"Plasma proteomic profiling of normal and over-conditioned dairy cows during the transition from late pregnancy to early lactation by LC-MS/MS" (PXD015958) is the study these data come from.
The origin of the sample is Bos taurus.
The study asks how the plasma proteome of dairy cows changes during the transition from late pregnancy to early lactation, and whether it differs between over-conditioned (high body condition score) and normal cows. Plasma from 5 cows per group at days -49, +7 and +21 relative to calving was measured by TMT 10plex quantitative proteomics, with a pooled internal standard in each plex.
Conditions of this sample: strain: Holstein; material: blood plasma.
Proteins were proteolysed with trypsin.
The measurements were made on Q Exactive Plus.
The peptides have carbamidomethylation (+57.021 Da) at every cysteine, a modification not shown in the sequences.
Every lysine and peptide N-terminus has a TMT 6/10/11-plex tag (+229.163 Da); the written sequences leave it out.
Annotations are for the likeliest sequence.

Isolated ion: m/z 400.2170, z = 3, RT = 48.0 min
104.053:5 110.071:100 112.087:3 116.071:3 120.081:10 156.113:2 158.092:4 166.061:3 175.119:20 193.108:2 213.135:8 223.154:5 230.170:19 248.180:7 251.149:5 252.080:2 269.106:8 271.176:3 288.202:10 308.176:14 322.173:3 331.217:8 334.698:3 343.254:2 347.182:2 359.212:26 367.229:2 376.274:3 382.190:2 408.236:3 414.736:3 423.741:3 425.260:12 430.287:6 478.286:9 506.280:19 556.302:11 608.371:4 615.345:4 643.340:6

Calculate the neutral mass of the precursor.
1197.629 Da, which is the difference m/z − 1.00728 multiplied by 3.

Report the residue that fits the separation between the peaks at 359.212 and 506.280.
Gap 147.068: phenylalanine (F), residue mass 147.068.

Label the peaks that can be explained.
  175.119 y1
  288.202 y2
  425.260 y3
  213.135 y3++
  556.302 y4
  347.182 y5++
  359.212 b1
  506.280 b2
  643.340 b3
  322.173 b3++
  158.092 y1-NH3
  271.176 y2-NH3
  408.236 y3-NH3
  331.217 a1
  478.286 a2
  615.345 a3
  223.154 int HL-CO
  251.149 int HL
  269.106 int HM
  382.190 int MHL
  104.053 immonium M
  110.071 immonium H
  112.087 immonium R-NH3
  120.081 immonium F
  230.170 intact tag

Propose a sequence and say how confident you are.
1. EFHMHLR [99%]

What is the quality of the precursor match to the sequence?
+1.0 ppm, based on a calculated m/z of 400.2166.

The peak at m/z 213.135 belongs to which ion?
m/z 213.135 = y3++; the last 3 residues (HLR), charge 2+.